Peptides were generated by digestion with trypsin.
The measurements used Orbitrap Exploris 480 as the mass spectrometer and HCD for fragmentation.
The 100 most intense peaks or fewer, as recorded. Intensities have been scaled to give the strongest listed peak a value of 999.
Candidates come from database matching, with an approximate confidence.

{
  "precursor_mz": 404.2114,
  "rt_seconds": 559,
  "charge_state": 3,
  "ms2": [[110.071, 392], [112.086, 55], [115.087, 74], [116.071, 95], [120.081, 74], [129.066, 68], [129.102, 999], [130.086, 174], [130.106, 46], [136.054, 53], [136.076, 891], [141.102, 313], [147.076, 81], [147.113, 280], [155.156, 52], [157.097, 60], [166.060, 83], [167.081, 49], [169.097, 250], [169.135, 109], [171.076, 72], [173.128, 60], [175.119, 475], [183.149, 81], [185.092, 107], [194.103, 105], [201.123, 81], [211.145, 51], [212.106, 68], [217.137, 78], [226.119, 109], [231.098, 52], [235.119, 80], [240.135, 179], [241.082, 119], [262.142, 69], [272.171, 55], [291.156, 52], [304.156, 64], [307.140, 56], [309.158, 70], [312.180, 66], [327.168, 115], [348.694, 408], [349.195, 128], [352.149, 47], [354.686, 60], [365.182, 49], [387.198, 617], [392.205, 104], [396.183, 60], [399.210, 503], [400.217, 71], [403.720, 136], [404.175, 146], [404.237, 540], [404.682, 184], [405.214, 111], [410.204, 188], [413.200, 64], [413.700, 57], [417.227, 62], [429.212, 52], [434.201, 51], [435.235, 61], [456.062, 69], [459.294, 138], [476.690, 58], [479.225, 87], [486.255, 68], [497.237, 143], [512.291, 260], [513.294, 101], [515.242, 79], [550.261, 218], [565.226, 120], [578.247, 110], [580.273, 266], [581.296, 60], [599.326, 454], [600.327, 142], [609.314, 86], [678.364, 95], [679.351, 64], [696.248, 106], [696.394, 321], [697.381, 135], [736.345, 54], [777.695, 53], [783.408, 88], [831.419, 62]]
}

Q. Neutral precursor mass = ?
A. Using (m/z − 1.00728) × 3, the mass is 1209.612 Da.

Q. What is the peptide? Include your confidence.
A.
- PAASTSPSLSHR (prob. 99%)

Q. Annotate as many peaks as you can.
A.
y3 399.210
y1 175.119
y5 599.326
y6++ 348.694
imm H 110.071
a2 141.102
y4 512.291
b2 169.097
b5-H2O 410.204
b3 240.135
b6-H2O 497.237
y5 M+1 600.327
y6++ M+1 349.195
b4 327.168
y7++ 392.205
y4 M+1 513.294
y6-H2O 678.364
y7 783.408
b6 515.242
y3 M+1 400.217
b4-H2O 309.158
y9++ 486.255
y2 312.180
y6-NH3 679.351
imm R-NH3 112.086
y5-H2O++ 291.156

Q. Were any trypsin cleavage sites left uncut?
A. Missed sites: 0.

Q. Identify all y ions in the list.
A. y1, y2, y3, y4, y5, y6, y7 and y9.

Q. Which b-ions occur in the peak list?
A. b2, b3, b4 and b6.

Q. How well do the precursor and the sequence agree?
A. Expected m/z 404.2107; deviation +1.8 ppm.